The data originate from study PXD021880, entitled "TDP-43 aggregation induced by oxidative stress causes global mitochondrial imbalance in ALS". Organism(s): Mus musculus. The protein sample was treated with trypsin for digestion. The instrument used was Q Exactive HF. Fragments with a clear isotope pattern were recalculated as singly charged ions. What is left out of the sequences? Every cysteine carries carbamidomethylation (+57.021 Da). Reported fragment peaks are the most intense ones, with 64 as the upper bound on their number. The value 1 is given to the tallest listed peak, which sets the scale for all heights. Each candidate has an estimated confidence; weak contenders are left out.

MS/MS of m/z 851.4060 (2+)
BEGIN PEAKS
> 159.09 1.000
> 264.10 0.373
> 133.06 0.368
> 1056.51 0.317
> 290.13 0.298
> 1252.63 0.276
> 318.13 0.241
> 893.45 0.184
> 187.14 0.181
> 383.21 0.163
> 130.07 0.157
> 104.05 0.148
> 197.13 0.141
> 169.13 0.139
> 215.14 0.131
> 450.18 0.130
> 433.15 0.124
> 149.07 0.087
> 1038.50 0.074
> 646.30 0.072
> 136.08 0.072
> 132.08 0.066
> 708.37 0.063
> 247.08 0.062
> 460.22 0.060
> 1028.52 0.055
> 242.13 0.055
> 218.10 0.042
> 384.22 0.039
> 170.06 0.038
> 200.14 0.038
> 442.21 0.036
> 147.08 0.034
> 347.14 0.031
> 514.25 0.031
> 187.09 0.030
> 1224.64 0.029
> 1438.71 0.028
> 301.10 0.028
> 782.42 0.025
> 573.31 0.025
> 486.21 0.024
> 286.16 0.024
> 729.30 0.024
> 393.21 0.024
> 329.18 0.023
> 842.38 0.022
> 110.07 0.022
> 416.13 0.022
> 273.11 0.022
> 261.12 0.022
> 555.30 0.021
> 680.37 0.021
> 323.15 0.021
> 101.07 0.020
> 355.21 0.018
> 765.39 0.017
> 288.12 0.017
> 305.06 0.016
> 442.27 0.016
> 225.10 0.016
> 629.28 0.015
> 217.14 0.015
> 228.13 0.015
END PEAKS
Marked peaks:
101.07: immonium Q
104.05: immonium M
110.07: immonium H
133.06: y1
136.08: immonium Y
159.09: immonium W
187.14: a2
197.13: b2-H2O
215.14: b2
247.08: y2-NH3
261.12: int(YP)
264.10: y2
286.16: int(VW)
290.13: int(WM-CO)
318.13: int(WM)
323.15: int(QHG)
383.21: int(PVW)
433.15: y3-NH3
450.18: y3
486.21: int(HGQY)
514.25: int(PVWM)
629.28: y5-NH3
646.30: y5
680.37: a6
708.37: b6
765.39: b7
893.45: b8
1028.52: a9
1038.50: b9-H2O
1056.51: b9
1224.64: a11
1252.63: b11
1438.71: b12
Candidates, best first:
1. TLLDQHGQYPVWMN, almost certain
Molecular formula: C77H112N20O22S; Calculated monoisotopic mass: 1700.7981 Da; Intensity explained: 80%; Bonds covered: 8 of 13; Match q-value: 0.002; Source protein: Protein LLP homolog (Llph, Q9D945); Protein positions: 89-102; Precursor neutral mass: 1700.797 Da